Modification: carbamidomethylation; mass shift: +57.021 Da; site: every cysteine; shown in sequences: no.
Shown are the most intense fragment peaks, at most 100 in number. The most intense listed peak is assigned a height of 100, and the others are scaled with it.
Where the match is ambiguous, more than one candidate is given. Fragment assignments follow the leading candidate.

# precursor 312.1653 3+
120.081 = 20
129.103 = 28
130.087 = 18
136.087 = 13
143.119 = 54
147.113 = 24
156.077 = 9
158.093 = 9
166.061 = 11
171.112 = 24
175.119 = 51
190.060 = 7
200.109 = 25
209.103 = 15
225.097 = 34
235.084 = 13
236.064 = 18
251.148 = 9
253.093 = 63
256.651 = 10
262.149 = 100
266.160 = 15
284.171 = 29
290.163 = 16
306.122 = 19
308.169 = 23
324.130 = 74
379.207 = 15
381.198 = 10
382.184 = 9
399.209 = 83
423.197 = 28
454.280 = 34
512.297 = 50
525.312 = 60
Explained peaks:
175.119: y1+
262.149: y2+
399.209: y3+
200.109: y3++
512.297: y4+
256.651: y4++
253.093: b2+
324.130: b3+
423.197: b4+
158.093: y1-NH3+
381.198: y3-H2O+
382.184: y3-NH3+
235.084: b2-H2O+
306.122: b3-H2O+
225.097: a2+
143.119: int. AV-CO
171.112: int. AV
209.103: int. HA
251.148: int. LH
308.169: int. HAV
ID: DHAVLHSR
Chance of being right: 0.99
Modifications: none
Chemical formula: C39H63N15O12
Error: -4.3 ppm
Matched intensity: 69%
Bonds covered: 6 of 7
Species: Rattus norvegicus
Neutral mass: 933.474 Da
Residues whose order the peaks leave open: D1-H2

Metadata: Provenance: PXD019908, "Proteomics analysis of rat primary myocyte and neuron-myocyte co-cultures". Sample from Rattus norvegicus. The sample: material: neonatal cardiomyocyte and sympathetic neuron co-culture cells; treatment: co-culture with sympathetic stellate neurons. Proteolysis was carried out with trypsin. Instrument used: Q Exactive.